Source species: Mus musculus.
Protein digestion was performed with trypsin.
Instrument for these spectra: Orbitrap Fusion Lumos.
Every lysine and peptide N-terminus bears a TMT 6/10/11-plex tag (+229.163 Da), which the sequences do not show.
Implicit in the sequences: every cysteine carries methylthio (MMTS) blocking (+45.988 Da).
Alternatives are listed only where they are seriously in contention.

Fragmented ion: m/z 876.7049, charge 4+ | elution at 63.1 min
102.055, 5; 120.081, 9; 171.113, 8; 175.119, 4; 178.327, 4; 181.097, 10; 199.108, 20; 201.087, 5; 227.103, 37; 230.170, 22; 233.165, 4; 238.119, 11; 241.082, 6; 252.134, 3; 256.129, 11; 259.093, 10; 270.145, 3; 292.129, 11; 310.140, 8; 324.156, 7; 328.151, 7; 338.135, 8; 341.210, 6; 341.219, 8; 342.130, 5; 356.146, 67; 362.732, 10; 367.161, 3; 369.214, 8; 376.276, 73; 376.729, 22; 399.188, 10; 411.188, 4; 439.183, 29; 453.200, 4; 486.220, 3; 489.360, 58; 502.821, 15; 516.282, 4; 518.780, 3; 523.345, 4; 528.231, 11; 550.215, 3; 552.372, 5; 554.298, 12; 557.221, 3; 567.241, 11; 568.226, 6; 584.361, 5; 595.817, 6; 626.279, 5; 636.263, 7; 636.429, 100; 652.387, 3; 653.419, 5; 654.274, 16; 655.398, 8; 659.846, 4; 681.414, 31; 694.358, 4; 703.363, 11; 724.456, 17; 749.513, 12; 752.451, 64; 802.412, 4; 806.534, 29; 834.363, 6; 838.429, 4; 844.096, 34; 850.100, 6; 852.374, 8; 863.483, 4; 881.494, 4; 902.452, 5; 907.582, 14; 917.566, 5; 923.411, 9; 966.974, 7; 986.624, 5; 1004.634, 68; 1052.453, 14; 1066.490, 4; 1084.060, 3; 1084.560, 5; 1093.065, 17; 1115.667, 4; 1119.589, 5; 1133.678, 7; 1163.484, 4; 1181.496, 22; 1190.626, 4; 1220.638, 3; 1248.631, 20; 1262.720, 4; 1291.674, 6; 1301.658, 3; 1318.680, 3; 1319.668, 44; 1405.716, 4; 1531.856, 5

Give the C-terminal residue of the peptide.
Lysine (K)

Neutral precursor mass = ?
First m/z − 1.00728, then × 4: 3502.790 Da.

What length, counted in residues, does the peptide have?
25 amino acid residues.

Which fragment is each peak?
636.429 [y3], 376.276 [y1], 1004.634 [y7], 356.146 [int(EEP)], 752.451 [int(PPKEA)], 489.360 [y2], 681.414 [int(EPPK)], 439.183 [int(PPED)], 806.534 [y5], 230.170 [intact tag], 502.821 [y7^2], 907.582 [y6], 749.513 [y4], 256.129 [int(PTG)], 528.231 [int(PTAEE)], 238.119 [int(PTG-H2O)], 567.241 [int(PPEDQ)], 399.188 [int(PTAE)], 120.081 [immonium F], 310.140 [int(EPT-H2O)], 338.135 [int(EEP-H2O)], 655.398 [int(PKEA)], 369.214 [int(PTGI)], 328.151 [int(EPT)], 1133.678 [y8], 324.156 [int(EPP)], 986.624 [y7-H2O], 552.372 [int(PPK)], 1531.856 [y12], 584.361 [int(PKE)], 1084.560 [y18-H3PO4^2 iso1], 342.130 [int(PED)], 102.055 [immonium E], 1119.589 [y19-H3PO4^2], 1262.720 [y9], 516.282 [int(PTGIF)], 1115.667 [y8-H2O], 270.145 [int(PTA)], 252.134 [int(PTA-H2O)], 1084.060 [y18-H3PO4^2]

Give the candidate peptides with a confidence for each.
EEPPKEAPPEDQS(+79.97)PTAEEPTGIFLK
Certainty: 98%

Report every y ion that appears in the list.
y1, y2, y3, y4, y5, y6, y7, y8, y9 and y12.